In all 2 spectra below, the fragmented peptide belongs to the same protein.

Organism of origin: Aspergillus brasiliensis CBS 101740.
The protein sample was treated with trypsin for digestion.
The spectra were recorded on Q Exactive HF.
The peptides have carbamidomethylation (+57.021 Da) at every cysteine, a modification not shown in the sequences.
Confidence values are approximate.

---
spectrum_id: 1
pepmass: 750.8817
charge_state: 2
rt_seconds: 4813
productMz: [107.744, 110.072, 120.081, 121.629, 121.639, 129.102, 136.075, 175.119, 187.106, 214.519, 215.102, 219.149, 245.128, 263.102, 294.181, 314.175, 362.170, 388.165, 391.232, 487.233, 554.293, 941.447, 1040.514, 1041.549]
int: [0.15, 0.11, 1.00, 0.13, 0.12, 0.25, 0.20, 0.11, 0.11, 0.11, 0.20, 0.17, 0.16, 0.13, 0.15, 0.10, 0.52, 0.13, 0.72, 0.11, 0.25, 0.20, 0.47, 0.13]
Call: VDFVVCNLYPFK
Confidence: near certain
Assignments:
  120.081 imm(F)
  129.102 y1-H2O
  136.075 imm(Y)
  187.106 a2
  215.102 b2
  245.128 int(PF)
  263.102 int(DF)
  294.181 y2
  362.170 b3
  388.165 int(CNL)
  391.232 y3
  487.233 int(VCNL)
  554.293 y4
  941.447 y7
  1040.514 y8

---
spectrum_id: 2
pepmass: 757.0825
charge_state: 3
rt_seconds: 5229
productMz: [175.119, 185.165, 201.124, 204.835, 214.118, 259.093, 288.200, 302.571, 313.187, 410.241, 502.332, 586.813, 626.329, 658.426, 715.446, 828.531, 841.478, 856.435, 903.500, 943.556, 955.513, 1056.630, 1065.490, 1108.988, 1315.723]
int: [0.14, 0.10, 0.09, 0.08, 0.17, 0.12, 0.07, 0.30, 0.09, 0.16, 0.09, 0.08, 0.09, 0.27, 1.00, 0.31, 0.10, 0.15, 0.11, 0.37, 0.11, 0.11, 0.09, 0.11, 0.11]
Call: VNVTIEEAVEEIDIGGVTLLR
Confidence: near certain
Assignments:
  175.119 y1
  201.124 int(VT)
  214.118 b2
  259.093 int(EE)
  288.200 y2
  313.187 b3
  502.332 y4
  658.426 y6
  715.446 y7
  828.531 y8
  856.435 b8
  943.556 y9
  955.513 b9
  1056.630 y10

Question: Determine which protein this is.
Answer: MGS-like domain-containing protein (ASPBRDRAFT_44222, A0A1L9UI06).

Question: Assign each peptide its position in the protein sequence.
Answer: VDFVVCNLYPFK (96-107), VNVTIEEAVEEIDIGGVTLLR (113-133).

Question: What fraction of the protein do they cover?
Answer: A total of 33 of 595 residues (6%).